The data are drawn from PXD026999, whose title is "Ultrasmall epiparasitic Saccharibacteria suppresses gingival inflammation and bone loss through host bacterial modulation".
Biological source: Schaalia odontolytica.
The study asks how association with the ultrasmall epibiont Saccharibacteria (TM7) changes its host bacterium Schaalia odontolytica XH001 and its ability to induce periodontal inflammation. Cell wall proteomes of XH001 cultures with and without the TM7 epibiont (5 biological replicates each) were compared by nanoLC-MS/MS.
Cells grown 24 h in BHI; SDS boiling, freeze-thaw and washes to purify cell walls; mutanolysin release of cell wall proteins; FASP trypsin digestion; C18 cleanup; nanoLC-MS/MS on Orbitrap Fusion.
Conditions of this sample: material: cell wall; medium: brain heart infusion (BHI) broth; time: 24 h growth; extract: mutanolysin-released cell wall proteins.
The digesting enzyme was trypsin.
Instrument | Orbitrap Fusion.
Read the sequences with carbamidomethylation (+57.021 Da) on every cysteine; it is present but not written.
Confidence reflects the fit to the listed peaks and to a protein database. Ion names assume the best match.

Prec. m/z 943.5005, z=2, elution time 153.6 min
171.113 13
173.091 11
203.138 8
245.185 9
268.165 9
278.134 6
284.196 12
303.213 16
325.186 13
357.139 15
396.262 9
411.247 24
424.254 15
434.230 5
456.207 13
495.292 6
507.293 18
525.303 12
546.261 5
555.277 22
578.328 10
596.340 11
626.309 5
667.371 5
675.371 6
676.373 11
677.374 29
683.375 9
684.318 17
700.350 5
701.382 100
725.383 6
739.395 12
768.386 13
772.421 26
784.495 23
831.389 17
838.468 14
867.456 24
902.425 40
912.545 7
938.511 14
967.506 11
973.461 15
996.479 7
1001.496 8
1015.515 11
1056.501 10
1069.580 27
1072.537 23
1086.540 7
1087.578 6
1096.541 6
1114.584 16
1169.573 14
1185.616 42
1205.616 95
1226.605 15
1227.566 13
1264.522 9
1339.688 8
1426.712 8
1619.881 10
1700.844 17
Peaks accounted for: 701.382 is y8, 1185.616 is b12, 772.421 is y9, 555.277 is PGSDVV internal, 507.293 is b6-H2O, 1114.584 is b11, 357.139 is PGSD internal, 424.254 is PGLGV internal, 838.468 is b9, 171.113 is b2, 325.186 is PGLG internal, 456.207 is PGSDV internal, 739.395 is b8, 525.303 is b6, 284.196 is b3, 967.506 is b10, 683.375 is y8-H2O, 268.165 is LPG internal, 1339.688 is b14, 278.134 is y3
Candidate: AVLPGSDVVEFAPGLGVTAS
Confidence: very strong
PTMs: none
Molecular formula: C85H136N20O28
Monoisotopic mass: 1884.9833 Da
Mass error: +1.7 ppm
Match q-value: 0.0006
Observed mass: 1884.986 Da
Residues the ladder does not order: A1-V2, P4-S6, D7-V8, P13-G14, L15-V17, T18-S20